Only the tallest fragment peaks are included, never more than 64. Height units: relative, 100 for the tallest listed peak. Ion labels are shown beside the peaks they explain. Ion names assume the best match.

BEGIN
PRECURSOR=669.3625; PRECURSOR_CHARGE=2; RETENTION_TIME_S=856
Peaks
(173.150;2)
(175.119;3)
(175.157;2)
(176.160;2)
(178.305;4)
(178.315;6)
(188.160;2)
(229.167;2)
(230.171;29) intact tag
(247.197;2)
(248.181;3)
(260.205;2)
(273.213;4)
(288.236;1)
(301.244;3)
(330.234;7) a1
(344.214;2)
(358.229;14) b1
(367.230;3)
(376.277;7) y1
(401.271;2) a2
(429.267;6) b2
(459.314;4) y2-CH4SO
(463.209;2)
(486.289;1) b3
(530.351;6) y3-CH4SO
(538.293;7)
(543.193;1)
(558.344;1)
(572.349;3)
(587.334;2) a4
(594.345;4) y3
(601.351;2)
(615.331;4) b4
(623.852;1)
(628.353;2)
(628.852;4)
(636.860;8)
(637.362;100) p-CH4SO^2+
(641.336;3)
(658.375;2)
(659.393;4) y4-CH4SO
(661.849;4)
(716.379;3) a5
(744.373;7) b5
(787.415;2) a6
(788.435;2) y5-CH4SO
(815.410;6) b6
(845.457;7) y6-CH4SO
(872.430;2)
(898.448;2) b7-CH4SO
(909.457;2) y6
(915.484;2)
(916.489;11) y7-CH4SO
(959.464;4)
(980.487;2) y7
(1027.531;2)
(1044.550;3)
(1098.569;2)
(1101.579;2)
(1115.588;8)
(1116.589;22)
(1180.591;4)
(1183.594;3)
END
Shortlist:
#1 (tmt)-QAGEEAM(ox)K(tmt) - confident
Modifications: a TMT 6/10/11-plex tag on the N-terminus, oxidation on M7 and a TMT 6/10/11-plex tag on K8
Elemental formula: C50[13C]8H98N12[15N]2O19S
Error: +3.1 ppm
Backbone bonds with an ion: 7 of 7
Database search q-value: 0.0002
Precursor neutral mass: 1336.710 Da

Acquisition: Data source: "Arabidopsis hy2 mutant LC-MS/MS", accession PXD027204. The sample under study is from Arabidopsis thaliana. Sample details: strain: Col-4; material: seedlings; genotype: wild type; medium: half-strength Murashige and Skoog, 1% sucrose, agar; fraction: 5. Peptides were generated by digestion with trypsin. Acquisition: HCD on Orbitrap Fusion Lumos.